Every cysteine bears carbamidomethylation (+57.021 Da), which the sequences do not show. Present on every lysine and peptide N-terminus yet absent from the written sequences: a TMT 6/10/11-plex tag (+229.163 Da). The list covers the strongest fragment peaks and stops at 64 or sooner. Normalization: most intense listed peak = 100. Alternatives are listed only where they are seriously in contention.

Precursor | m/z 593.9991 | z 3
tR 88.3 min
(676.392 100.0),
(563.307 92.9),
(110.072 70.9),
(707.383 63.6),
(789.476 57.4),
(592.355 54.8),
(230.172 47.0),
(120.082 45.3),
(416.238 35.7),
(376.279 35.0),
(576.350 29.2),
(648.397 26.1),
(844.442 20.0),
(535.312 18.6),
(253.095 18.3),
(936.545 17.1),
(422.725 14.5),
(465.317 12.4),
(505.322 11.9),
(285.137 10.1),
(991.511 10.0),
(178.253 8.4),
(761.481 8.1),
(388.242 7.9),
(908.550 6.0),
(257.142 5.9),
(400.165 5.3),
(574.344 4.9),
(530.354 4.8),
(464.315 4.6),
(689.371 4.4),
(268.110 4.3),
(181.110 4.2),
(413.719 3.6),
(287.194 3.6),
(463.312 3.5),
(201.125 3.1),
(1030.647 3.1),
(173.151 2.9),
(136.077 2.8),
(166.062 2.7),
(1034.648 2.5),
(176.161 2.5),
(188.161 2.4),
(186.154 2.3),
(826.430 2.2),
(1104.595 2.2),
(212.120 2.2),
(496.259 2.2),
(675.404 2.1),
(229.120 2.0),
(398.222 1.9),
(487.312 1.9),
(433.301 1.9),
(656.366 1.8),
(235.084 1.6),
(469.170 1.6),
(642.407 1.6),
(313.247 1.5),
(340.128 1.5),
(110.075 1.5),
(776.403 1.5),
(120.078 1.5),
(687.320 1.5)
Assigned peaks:
m/z 376.279: y1
m/z 505.322: y2
m/z 592.355: y3
m/z 707.383: y4
m/z 844.442: y5
m/z 422.725: y5++
m/z 991.511: y6
m/z 496.259: y6++
m/z 1104.595: y7
m/z 287.194: b1
m/z 416.238: b2
m/z 563.307: b3
m/z 676.392: b4
m/z 789.476: b5
m/z 936.545: b6
m/z 487.312: y2-H2O
m/z 574.344: y3-H2O
m/z 689.371: y4-H2O
m/z 826.430: y5-H2O
m/z 413.719: y5-H2O++
m/z 398.222: b2-H2O
m/z 388.242: a2
m/z 535.312: a3
m/z 648.397: a4
m/z 761.481: a5
m/z 908.550: a6
m/z 253.095: internal HD
m/z 257.142: internal FH-CO
m/z 285.137: internal FH
m/z 340.128: internal HDS
m/z 400.165: internal FHD
m/z 469.170: internal HDSE
m/z 110.072: immonium H
m/z 120.082: immonium F
m/z 230.172: cleaved tag
ID: GEFIIFHDSEK
Match confidence: 99%
Calculated monoisotopic mass: 1778.9609 Da | Precursor mass error: +8.2 ppm | Bond coverage: 10 of 10 | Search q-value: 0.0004 | Protein: Phage-like element pbsx protein XkdK (Dhaf_4803, B8FZ46) | Protein positions: 207-217 | Organism: Desulfitobacterium hafniense | Order taken from the database: none

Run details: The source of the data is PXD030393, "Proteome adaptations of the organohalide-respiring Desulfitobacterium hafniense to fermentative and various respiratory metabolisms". Material from Desulfitobacterium hafniense DCB-2 was analysed. Experimental condition: strain: DCB-2; material: cells; extract: OFF-Gel peptide fraction; fraction: 02. Proteins were cut into peptides with trypsin. Acquisition: HCD on Orbitrap Fusion Lumos.